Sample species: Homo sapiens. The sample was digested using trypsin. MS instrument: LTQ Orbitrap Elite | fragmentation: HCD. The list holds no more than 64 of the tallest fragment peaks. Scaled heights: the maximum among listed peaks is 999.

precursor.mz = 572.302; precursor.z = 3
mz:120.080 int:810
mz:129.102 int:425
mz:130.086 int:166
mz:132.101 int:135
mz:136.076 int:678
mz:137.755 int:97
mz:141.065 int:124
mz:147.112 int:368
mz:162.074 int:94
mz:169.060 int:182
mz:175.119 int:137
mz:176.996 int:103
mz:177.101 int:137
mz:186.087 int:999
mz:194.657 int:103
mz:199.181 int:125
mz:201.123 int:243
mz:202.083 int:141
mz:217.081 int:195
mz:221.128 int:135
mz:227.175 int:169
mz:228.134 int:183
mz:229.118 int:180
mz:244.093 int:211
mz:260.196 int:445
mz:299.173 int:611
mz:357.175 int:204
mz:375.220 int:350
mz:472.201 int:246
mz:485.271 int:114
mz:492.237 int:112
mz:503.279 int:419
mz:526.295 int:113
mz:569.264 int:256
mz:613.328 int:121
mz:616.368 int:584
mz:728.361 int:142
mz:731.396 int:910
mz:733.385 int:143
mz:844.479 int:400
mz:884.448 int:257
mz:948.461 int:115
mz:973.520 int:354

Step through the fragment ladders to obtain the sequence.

The precursor, m/z 572.302 with charge state 3+, has neutral mass 1713.884 Da.

Reading from the C-terminal end, the y series starts at water plus a proton (19.018):
y1 147.112: +128.094 = K
y2 260.196: +113.084 = L/I
y3 375.220: +115.024 = D
y4 503.279: +128.059 = Q
y5 616.368: +113.089 = L/I
y6 731.396: +115.028 = D
y7 844.479: +113.083 = L/I
y8 973.520: +129.041 = E
Delta (MH+ - last y): 741.37 = a gap (residues unknown)

Starting from a proton (1.007), the b series reads from the N-terminus:
b2 186.087: +185.080 = a gap (could be A + N, or G + Q, in either order)
b3 299.173: +113.086 = L/I
b5 526.295: +227.122 = a gap (could be A + R, or L/I + N, or Q + V, in either order)
b6 613.328: +87.033 = S

The complement of y 973.520 lies 129.05 from b 613.328: E

From these steps alone: {185.080}L{227.122}SEELDLQDLK. L = Leu or Ile.

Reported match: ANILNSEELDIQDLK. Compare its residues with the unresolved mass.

AN accounts for the 185.080 gap (calc. 185.080).
LN accounts for the 227.122 gap (calc. 227.127).
The peptide's calculated mass is 1713.878 Da.

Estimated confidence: 99%
Assigned peaks: 129.102 [y1-H2O], 130.086 [y1-NH3], 147.112 [y1], 169.060 [b2-NH3], 186.087 [b2], 199.181 [int(IL-CO)], 201.123 [int(LD-CO)], 202.083 [int(NS)], 217.081 [int(SE)], 227.175 [int(IL)], 228.134 [int(NI)], 229.118 [int(LD)], 244.093 [int(QD)], 260.196 [y2], 299.173 [b3], 357.175 [int(DIQ)], 375.220 [y3], 472.201 [int(DIQD)], 485.271 [y4-H2O], 503.279 [y4], 526.295 [b5], 613.328 [b6], 616.368 [y5], 731.396 [y6], 844.479 [y7], 973.520 [y8]